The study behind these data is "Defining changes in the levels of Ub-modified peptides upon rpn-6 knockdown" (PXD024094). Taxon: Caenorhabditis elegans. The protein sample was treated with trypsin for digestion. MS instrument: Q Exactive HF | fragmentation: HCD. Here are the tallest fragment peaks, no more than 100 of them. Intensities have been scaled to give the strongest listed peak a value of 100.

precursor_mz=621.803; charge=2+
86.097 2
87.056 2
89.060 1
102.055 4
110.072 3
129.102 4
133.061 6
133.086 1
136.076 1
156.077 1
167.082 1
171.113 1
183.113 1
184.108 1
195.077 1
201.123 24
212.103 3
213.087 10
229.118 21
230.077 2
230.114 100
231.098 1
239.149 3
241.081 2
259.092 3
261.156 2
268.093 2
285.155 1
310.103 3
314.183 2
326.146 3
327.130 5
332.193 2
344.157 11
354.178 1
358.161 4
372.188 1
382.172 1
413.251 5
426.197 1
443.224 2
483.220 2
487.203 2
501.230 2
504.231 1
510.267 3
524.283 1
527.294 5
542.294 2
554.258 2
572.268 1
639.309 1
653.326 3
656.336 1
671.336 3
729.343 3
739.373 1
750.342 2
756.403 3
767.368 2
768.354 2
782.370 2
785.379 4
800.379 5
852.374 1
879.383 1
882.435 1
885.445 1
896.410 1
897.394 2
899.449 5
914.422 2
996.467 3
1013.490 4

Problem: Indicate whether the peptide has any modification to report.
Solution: Yes, the peptide carries a diglycine remnant of ubiquitin on K5.

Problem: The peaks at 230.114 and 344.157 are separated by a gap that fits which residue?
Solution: The distance between the peaks is 114.043, which fits the residue mass of asparagine (N), 114.043.

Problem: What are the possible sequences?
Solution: VEEEK(gg)AVNPN (confident, 99%)

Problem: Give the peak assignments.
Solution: y1 +N 133.061; y2 +P 230.114; y3 +N 344.157; y4 +V 443.224; y6 +K(gg)A 756.403; y7 +E 885.445; y9(2+) +EE 572.268; b2 +VE 229.118; b3 +E 358.161; b4 +E 487.203; b5 +K(gg) 729.343; b6 +A 800.379; b7 +V 899.449; b8 +N 1013.490; y2-18 212.103; y2-17 213.087; y3-18 326.146; y3-17 327.130; y4-17 426.197; y6-17 739.373; b6-18 782.370; b8-17 996.467; a2 201.123; int(AV) 171.113; int(EE-28) 231.098; int(EE-18) 241.081; int(EE) 259.092; int(AVN) 285.155; int(K(gg)A) 314.183; int(EK(gg)-18) 354.178; int(EK(gg)) 372.188; int(K(gg)AV) 413.251; int(EEK(gg)-18) 483.220; int(EEK(gg)) 501.230; int(K(gg)AVN) 527.294; int(EK(gg)AV) 542.294; immonium N 87.056; immonium E 102.055

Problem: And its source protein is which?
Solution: Protein CDV3 homolog (CELE_F42A10.5, Q20310), residues 52 to 61.

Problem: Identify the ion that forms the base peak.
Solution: At m/z 230.114: y2, corresponding to the last 2 residues (PN), charge 1+.